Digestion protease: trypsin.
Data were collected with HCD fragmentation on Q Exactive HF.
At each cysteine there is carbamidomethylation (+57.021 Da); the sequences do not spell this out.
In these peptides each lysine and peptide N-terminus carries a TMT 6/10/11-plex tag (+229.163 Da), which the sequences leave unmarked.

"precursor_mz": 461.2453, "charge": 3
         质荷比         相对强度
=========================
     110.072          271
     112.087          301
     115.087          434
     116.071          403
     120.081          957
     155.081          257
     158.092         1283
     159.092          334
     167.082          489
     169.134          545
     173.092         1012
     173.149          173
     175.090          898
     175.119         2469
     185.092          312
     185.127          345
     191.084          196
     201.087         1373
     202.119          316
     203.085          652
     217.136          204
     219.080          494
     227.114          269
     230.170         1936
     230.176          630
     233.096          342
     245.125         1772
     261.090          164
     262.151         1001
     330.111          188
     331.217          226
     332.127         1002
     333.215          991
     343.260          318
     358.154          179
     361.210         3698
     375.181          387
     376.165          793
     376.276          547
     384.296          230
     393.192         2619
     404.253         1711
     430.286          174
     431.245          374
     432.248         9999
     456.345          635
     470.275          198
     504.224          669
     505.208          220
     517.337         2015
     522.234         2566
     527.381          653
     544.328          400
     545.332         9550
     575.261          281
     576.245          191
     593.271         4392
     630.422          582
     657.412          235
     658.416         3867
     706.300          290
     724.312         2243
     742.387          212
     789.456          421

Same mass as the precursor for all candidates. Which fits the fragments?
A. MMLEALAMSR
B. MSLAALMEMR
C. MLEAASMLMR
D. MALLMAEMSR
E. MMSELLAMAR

Answer: D (MALLMAEMSR). b and y ions with a match: 4 for A, 2 for B, 2 for C, 11 for D and 2 for E.

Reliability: near certain
Annotation: b2 (432.248), b3 (545.332), y5 (593.271), b4 (658.416), b1 (361.210), y3 (393.192), y4 (522.234), y1 (175.119), y6 (724.312), a3 (517.337), intact tag (230.170), y2-NH3 (245.125), a2 (404.253), int(AE) (201.087), y1-NH3 (158.092), int(AE-CO) (173.092), int(MAE) (332.127), y2 (262.151), a1 (333.215), int(MA-CO) (175.090), y3-NH3 (376.165), y4-H2O (504.224), int(MA) (203.085), a4 (630.422), int(MS) (219.080), b5 (789.456), y3-H2O (375.181), int(AL) (185.127), int(EM-CO) (233.096), immonium R-NH3 (112.087), y6-H2O (706.300), y5-H2O (575.261), y4-NH3 (505.208), int(MS-CO) (191.084), y5-NH3 (576.245), int(EM) (261.090)